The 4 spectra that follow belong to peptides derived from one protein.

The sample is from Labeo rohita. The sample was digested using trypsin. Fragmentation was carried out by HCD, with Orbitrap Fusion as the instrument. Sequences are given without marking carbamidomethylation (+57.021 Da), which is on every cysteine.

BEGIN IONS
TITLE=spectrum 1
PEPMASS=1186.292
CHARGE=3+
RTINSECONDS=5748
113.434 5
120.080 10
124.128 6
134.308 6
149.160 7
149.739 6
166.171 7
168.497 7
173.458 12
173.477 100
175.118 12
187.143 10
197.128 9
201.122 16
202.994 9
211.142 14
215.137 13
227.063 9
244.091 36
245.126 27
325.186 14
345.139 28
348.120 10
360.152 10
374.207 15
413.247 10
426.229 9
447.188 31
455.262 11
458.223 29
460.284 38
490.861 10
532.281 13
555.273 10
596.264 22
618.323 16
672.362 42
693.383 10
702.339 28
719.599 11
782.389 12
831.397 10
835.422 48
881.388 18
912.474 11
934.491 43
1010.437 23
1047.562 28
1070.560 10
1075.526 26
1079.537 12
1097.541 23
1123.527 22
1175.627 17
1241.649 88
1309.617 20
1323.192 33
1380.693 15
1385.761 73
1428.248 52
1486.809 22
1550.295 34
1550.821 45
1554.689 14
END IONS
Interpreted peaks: 175.12 y1 +R, 460.28 y4 +TAL, 672.36 y6 +PD, 835.42 y7 +Y, 934.49 y8 +V, 1047.56 y9 +I, 1175.63 y10 +Q, 1385.76 y12 +PL, 693.38 y12 2+, 1486.81 y13 +T, 1241.65 y22 2+, 1323.19 y23 2+ +Y, 1428.25 y25 2+ +PL, 1550.30 y27 2+ +PF, 215.14 b2 +LT, 458.22 b4 +QD, 555.27 b5 +P, 702.34 b6 +F, 912.47 b8 +PL, 1075.53 b9 +Y, 197.13 b2-H2O, 325.19 b3-H2O, 187.14 a2, 211.14 int(PL), 244.09 int(QD), 245.13 int(PF), 345.14 int(TQD), 360.15 int(DPF), 455.26 int(PFPL), 618.32 int(PFPLY), 120.08 F immonium
Proposed peptides:
1) LTQDPFPLYPGEEIQKDVTPLQIVYPDTALR (99%)
Probable co-eluting peptide: VTMDIEEDESVIEDAVDNYGK (2+), giving 201.12 b2, 447.19 b4, 596.26 y5, 881.39 y8, 1010.44 y9, 1309.62 y12

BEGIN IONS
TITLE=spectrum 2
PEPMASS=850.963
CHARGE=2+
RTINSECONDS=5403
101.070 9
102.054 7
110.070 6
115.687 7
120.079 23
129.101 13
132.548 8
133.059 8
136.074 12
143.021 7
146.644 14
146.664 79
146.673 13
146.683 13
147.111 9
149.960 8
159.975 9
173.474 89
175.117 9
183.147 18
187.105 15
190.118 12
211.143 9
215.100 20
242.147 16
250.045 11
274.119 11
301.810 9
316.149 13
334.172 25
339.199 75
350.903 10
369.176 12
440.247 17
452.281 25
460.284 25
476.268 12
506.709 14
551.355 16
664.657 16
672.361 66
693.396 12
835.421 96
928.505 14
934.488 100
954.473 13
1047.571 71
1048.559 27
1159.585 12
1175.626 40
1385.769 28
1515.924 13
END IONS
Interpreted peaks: 175.12 y1 +R, 460.28 y4 +TAL, 672.36 y6 +PD, 835.42 y7 +Y, 934.49 y8 +V, 1047.57 y9 +I, 1175.63 y10 +Q, 1385.77 y12 +PL, 693.40 y12 2+, 215.10 b2 +DV, 316.15 b3 +T, 187.11 a2, 183.15 int(PL-CO), 211.14 int(PL), 242.15 int(LQ), 339.20 int(PLQ), 440.25 int(TPLQ), 452.28 int(PLQI), 101.07 Q immonium, 136.07 Y immonium
Proposed peptides:
1) DVTPLQIVYPDTALR (99%)

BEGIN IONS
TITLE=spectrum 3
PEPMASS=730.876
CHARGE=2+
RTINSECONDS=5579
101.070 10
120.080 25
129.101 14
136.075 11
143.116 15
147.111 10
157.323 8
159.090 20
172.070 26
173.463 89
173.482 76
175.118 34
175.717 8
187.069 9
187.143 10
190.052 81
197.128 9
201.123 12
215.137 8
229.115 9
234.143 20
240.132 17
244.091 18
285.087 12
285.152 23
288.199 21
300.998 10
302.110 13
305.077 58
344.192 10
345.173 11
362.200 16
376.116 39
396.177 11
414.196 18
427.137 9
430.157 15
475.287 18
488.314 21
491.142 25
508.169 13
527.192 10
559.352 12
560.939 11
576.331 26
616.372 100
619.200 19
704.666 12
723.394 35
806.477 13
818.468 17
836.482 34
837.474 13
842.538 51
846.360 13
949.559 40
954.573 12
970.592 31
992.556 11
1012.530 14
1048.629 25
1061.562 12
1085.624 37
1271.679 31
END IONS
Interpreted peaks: 175.12 y1 +R, 288.20 y2 +I, 488.31 y4 +SI, 559.35 y5 +A, 616.37 y6 +G, 842.54 y8 +LL, 970.59 y9 +Q, 1085.62 y10 +D, 1271.68 y12 +DA, 190.05 b1 +(+42.01)-M(+15.99), 305.08 b2 +D, 376.12 b3 +A, 491.14 b4 +D, 619.20 b5 +Q, 101.07 Q immonium
Proposed peptides:
1) (+42.01)-M(+15.99)DADQLLGASIIR (99%)
Probable co-eluting peptide: GNLEVLLFTIQSK (2+), giving 147.11 y1, 172.07 b2, 234.14 y2, 285.15 b3, 362.20 y3, 414.20 b4, 576.33 y5, 723.39 y6, 836.48 y7, 949.56 y8, 1048.63 y9

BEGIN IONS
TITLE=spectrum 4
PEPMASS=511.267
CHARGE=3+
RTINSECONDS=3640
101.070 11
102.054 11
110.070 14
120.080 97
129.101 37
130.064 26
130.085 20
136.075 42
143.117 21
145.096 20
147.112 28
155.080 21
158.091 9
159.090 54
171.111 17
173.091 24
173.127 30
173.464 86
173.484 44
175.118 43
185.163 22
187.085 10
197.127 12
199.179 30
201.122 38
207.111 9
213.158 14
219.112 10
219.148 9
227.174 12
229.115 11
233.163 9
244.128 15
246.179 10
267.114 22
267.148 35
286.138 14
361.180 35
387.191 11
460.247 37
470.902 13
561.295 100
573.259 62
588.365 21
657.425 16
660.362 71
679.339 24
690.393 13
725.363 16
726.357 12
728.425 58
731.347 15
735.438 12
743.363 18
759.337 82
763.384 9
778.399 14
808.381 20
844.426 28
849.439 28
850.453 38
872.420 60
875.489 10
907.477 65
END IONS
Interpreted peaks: 175.12 y1 +R, 361.18 y3 +AD, 460.25 y4 +V, 561.30 y5 +T, 660.36 y6 +V, 158.09 b3 2+ +RTG, 573.26 b5 +EE, 759.34 b6 +W, 872.42 b7 +L, 679.34 b12 2+, 731.35 a6, 844.43 a7, 102.05 E immonium, 159.09 W immonium
Proposed peptides:
1) RTGEEWLVTVADR (99%)
Probable co-eluting peptide: IGDFGLATVK (2+), giving 147.11 y1, 171.11 b2, 246.18 y2, 286.14 b3, 588.37 y6, 735.44 y7, 907.48 y9

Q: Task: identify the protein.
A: Major vault protein (ROHU_029253, A0A498LX76).

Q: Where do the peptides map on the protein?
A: MDADQLLGASIIR (1-13), LTQDPFPLYPGEEIQKDVTPLQIVYPDTALR (96-126), DVTPLQIVYPDTALR (112-126), RTGEEWLVTVADR (248-260).

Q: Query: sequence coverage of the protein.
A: The coverage comes to 57 of 826 residues, or 7%.